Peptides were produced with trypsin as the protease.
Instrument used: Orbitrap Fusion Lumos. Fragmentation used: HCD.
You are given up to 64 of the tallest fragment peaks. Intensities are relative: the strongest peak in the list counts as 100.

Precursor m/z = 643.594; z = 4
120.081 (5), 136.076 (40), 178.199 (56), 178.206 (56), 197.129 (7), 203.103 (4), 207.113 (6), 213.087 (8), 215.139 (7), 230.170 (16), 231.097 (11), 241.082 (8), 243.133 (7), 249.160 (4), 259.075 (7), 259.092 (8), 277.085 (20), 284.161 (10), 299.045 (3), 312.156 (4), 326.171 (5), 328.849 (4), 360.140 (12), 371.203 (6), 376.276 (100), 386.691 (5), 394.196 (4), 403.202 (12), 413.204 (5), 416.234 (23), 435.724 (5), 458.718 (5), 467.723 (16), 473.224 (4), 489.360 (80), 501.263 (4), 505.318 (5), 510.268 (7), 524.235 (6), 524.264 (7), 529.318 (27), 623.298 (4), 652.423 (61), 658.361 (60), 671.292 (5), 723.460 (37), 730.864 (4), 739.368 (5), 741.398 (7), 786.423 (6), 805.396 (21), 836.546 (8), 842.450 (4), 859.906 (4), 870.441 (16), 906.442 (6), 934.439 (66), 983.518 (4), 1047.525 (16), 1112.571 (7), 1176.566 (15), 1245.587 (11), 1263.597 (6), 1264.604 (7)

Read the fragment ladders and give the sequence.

Neutral precursor mass: 2570.347 Da, from m/z 643.594 at charge 4+.

The y series is read from the C-terminus and starts from water plus a proton (19.018):
y1 376.276: +357.258 = K(+229.16)
y2 489.360: +113.084 = L/I
y3 652.423: +163.063 = Y
y4 723.460: +71.037 = A
y5 836.546: +113.086 = L/I
From the final y ion to the full peptide (MH+): 1734.81 = a stretch that the mass alone does not identify

The b ladder begins at 1.007 (a proton) and is read from the N-terminus:
b(n) 416.234: +415.227 = a gap that fits W, or A + D, or E + G, after taking off the terminal +229.16 (order open)
b(n) 529.318: +113.084 = L/I
b(n) 658.361: +129.043 = E
b(n) 805.396: +147.035 = M(+15.99)
b(n) 934.439: +129.043 = a mass that would fit E
b(n) 1047.525: +113.086 = L/I
b(n) 1176.566: +129.041 = E
b(n) 1263.597: +87.031 = S

Between the cleavages of b 1263.597 and y 836.546, by the precursor mass: 472.22 = a stretch that the mass alone does not identify

Putting the steps together: <415.227>LEM(ox)<129.043>LES<472.22>LAYLK(tmt). This is not a full sequence. Each L may be isoleucine.

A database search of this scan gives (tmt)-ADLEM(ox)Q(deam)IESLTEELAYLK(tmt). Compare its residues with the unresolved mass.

- (tmt)-AD: calculated 415.227, observed 415.227
- Q(deam): calculated 129.043, observed 129.043
- LTEE: calculated 472.217, observed 472.22
The peptide's calculated mass is 2570.344 Da.

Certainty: 99%
Peak assignments:
- 376.276: y1
- 489.360: y2
- 934.439: b6
- 652.423: y3
- 658.361: b4
- 136.076: immonium Y
- 723.460: y4
- 529.318: b3
- 416.234: b2
- 805.396: b5
- 277.085: internal EM(ox)
- 870.441: b6-CH4SO
- 1047.525: b7
- 230.170: intact tag
- 1176.566: b8
- 360.140: internal TEE
- 1245.587: b9-H2O
- 231.097: internal TE
- 213.087: internal TE-H2O
- 836.546: y5
- 259.092: internal EE
- 241.082: internal EE-H2O
- 741.398: b5-CH4SO
- 215.139: internal LT
- 1112.571: b8-CH4SO
- 243.133: internal LE
- 259.075: internal EM(ox)-H2O
- 1264.604: b9 iso1
- 197.129: internal LT-H2O
- 1263.597: b9
- 906.442: a6
- 473.224: internal LTEE
- 203.103: internal TE-CO